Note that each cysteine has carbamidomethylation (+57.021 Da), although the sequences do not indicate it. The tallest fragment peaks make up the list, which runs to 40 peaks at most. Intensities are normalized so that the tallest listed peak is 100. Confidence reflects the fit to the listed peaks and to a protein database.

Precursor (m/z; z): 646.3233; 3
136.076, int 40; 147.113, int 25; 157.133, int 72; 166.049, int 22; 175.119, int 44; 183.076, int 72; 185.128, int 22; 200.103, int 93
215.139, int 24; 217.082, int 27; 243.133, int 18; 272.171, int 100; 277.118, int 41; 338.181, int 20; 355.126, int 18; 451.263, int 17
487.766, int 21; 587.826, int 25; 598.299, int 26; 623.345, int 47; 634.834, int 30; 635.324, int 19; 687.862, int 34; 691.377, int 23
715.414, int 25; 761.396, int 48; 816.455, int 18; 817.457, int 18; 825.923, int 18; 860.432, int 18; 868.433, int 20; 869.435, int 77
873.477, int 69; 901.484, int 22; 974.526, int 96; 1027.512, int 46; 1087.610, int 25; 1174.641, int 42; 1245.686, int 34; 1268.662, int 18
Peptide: AQSEFEASLTGTSVKEPR 0.99
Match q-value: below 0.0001; Protein's organism: Nasonia vitripennis; Measured neutral mass: 1935.948 Da; Order not shown by the fragments: A1-Q2, S13-E16
Labelled peaks: y2 at 272.171 | y9 at 974.526 | b2 at 200.103 | y16++ at 869.435 | b2-NH3 at 183.076 | y8 at 873.477 | y14++ at 761.396 | y12++ at 623.345 | y1 at 175.119 | y11 at 1174.641 | int EF at 277.118 | y13++ at 687.862 | y12 at 1245.686 | int SE at 217.082 | y11++ at 587.826 | y6 at 715.414 | y10 at 1087.610 | int LT at 215.139 | y9++ at 487.766 | y16-H2O++ at 860.432 | y7 13C at 817.457 | y7 at 816.455 | y15++ at 825.923

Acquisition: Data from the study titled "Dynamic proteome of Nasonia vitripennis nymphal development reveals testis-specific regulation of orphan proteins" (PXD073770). The sample was taken from Nasonia vitripennis. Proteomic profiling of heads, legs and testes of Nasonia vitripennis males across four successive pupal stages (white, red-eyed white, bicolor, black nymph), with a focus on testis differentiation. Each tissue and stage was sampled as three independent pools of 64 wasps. The digest was prepared with trypsin. Note that the instrument was Q Exactive HF.